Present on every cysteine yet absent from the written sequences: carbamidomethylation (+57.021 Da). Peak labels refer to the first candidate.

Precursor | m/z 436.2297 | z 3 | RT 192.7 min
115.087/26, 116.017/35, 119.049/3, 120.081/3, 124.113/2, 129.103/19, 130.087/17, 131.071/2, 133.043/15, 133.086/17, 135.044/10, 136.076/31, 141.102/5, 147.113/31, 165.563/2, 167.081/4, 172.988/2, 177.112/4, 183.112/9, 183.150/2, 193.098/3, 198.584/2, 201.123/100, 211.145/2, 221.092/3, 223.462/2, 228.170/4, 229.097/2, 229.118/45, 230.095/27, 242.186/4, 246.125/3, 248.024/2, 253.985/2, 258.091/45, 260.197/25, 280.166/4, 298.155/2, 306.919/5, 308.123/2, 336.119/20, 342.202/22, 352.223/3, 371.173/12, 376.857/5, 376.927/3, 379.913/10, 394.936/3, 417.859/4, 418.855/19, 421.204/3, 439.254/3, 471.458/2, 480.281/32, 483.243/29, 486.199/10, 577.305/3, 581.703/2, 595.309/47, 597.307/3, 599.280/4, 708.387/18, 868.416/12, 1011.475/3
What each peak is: y1 = 147.113, y2 = 260.197, y4 = 480.281, y5 = 595.309, y5++ = 298.155, y6 = 708.387, y7 = 868.416, y8++ = 483.243, b2 = 229.118, b3 = 342.202, b4 = 439.254, b5 = 599.280, y1-H2O = 129.103, y1-NH3 = 130.087, y2-H2O = 242.186, y5-H2O = 577.305, a2 = 201.123, LP-CO internal = 183.150, GY-CO internal = 193.098, LP internal = 211.145, GY internal = 221.092, PC-CO internal = 230.095, PC internal = 258.091, DGY internal = 336.119, LPC internal = 371.173, PCLD internal = 486.199, imm(C(cam)) = 133.043, imm(Y) = 136.076
Proposed peptide: DILPCLDGYLK - firm
Modifications: only the fixed ones
Molecular formula: C59H95N13O18S
Bond coverage: 8 of 10
Species: Homo sapiens
Precursor neutral mass: 1305.667 Da
Residues whose order the peaks leave open: D1-I2, G8-Y9

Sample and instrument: In terms of species, the sample is from Homo sapiens. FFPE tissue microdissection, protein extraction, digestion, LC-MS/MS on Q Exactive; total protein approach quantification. The sample: material: colorectal tissue, microdissected cells (FFPE); clinical group: cancer. The proteins had been digested by trypsin. Fragment ions were generated by HCD.